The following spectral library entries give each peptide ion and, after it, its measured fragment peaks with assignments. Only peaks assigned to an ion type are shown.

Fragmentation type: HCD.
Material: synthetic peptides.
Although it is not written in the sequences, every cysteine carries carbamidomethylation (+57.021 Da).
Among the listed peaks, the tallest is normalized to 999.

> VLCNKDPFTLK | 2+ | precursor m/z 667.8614
129.1026	56 y(1)-H2O
147.1130	119 y(1)
185.1653	96 a(2)
213.1599	84 b(2)
260.1958	58 y(2)
274.1228	128 internal LC
361.2448	49 y(3)
373.1912	87 b(3)
561.7854	509 y(9)++
605.3661	999 y(5)
615.3320	46 b(5)
618.3256	188 y(10)++
659.3522	287 precursor-NH3++
720.3927	129 y(6)
730.3555	907 b(6)
848.4908	47 y(7)
962.5385	103 y(8)
1075.5208	60 b(9)
1122.5719	123 y(9)
1188.6135	58 b(10)
Chance of being right: 99%

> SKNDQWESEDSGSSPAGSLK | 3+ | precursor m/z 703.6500
102.0551	82 imm E
129.1022	481 y(1)-H2O
130.0859	81 y(1)-NH3
147.1129	139 y(1)
159.0916	357 imm W
169.0974	73 internal PA
189.0867	162 internal ES-CO
199.0714	136 internal ES-H2O
203.0653	70 internal DS
216.1341	149 b(2)
217.0817	237 internal ES
226.1182	132 internal PAG
260.1968	102 y(2)
286.6736	194 y(6)++
313.1494	200 b(3)-NH3
316.1275	81 internal WE
330.1782	96 b(3)
332.1072	104 internal SED
347.2289	98 y(3)
358.1328	163 internal NDQ
404.2501	321 y(4)
426.2332	72 internal PAGSL
445.2040	135 b(4)
475.2865	174 y(5)
544.2186	97 b(9)-NH3++
554.3313	84 y(6)-H2O
556.2372	101 b(5)-NH3
572.3402	999 y(6)
573.2584	98 b(5)
659.3712	336 y(7)
746.4037	230 y(8)
759.3384	106 b(6)
803.4233	407 y(9)
888.3860	76 b(7)
890.4565	312 y(10)
1005.4834	186 y(11)
1221.5554	71 y(13)
Chance of being right: 99%

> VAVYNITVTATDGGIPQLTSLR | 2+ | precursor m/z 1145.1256
270.1812	65 b(3)
288.2036	38 y(2)
375.2345	73 y(3)
452.2863	37 internal IPQL
476.2835	58 y(4)
530.2603	36 b(5)-NH3
547.2871	58 b(5)
643.3468	96 b(6)-NH3
660.3691	156 b(6)
743.4082	94 b(7)-H2O
744.3931	44 b(7)-NH3
761.4192	101 b(7)
814.4781	999 y(7)
842.4784	211 b(8)-H2O
860.4881	119 b(8)
943.5250	57 b(9)-H2O
961.5354	57 b(9)
984.5826	51 y(9)
1041.6023	194 y(10)
1133.6216	41 b(11)
1136.1282	46 precursor-H2O++
1136.6086	50 precursor-NH3++
1156.6268	143 y(11)
1257.6775	334 y(12)
1328.7163	276 y(13)
1362.6930	83 b(14)
1429.7639	653 y(14)
1447.7788	39 a(15)
1457.7687	76 b(15)-H2O
1475.7764	120 b(15)
1528.8269	154 y(15)
1629.8761	420 y(16)
1742.9573	79 y(17)
Chance of being right: 99%

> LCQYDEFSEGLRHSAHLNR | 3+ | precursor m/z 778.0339
101.0705	416 imm Q
110.0712	891 imm H
120.0806	459 imm F
133.0428	457 imm C(cam)
136.0754	450 imm Y
175.1192	999 y(1)
274.1224	648 b(2)
289.0980	416 internal CQ
402.2411	218 y(3)
539.3033	214 y(4)
580.8223	484 y(10)++
680.3477	250 y(6)-NH3
688.8593	554 y(12)++
697.3725	283 y(6)
753.8910	210 y(13)-NH3++
762.3914	675 y(13)++
818.4089	512 y(14)-NH3++
826.9169	953 y(14)++
834.4323	578 y(7)
875.9214	418 y(15)-NH3++
884.4291	809 y(15)++
957.4520	288 y(16)-NH3++
965.9650	862 y(16)++
1020.9797	253 y(17)-H2O++
1021.4891	658 y(17)-NH3++
1029.9980	513 y(17)++
Chance of being right: 99%

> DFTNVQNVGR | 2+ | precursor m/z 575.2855
175.1188	51 y(1)
216.0977	104 internal TN
232.1402	324 y(2)
235.1074	627 a(2)
263.1023	404 b(2)
315.1656	58 internal TNV
331.2085	115 y(3)
346.1392	70 b(3)-H2O
364.1499	191 b(3)
435.2326	100 y(8)-H2O++
435.7254	115 y(8)-NH3++
444.2379	406 y(8)++
445.2512	354 y(4)
460.1822	119 b(4)-H2O
461.1628	42 b(4)-NH3
478.1929	125 b(4)
517.7722	42 y(9)++
549.2642	88 a(5)
556.2833	64 y(5)-NH3
559.2507	52 b(5)-H2O
560.2336	80 b(5)-NH3
566.2818	565 precursor-H2O++
573.3098	999 y(5)
577.2613	266 b(5)
672.3782	423 y(6)
769.3965	45 y(7)-NH3
786.4211	538 y(7)
870.4420	102 y(8)-NH3
887.4686	569 y(8)
901.4039	39 b(8)-NH3
918.4305	50 b(8)
Chance of being right: 99%